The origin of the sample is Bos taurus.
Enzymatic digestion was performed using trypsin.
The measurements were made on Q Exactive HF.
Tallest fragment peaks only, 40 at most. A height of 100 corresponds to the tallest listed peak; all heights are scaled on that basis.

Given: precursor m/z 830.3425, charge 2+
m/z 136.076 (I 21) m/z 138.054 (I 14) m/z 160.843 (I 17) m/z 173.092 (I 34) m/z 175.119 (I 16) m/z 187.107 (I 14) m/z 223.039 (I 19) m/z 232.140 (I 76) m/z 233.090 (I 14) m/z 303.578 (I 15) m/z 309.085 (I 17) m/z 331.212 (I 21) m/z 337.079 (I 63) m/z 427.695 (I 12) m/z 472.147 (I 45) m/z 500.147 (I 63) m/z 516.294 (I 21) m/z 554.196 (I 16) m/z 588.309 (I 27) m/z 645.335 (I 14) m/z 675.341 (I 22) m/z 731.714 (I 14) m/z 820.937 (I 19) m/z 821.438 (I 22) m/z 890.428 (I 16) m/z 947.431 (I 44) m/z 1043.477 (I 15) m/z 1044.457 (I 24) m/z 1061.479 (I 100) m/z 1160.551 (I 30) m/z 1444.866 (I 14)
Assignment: C[+47.9847]ANYVNGNMENAVGR
Chance of being right: 0.90
Alternative assignments: none found
Elemental formula: C64H102N22O26S2
Precursor mass error: -4.4 ppm
Intensity explained: 65%
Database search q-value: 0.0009
Protein match: Neprilysin (MME, E1BPL8)
Species: Bos taurus
Observed mass: 1658.670 Da
Peaks accounted for: y(1) 175.12, y(2) 232.14, y(3) 331.21, y(5) 516.29, y(6) 645.34, y(8) 890.43, y(9) 947.43, y(10) 1061.48, y(11) 1160.55, b(2) 223.04, b(3) 337.08, b(4) 500.15, y(10)-H2O 1043.48, y(10)-NH3 1044.46, a(3) 309.09, immonium Y 136.08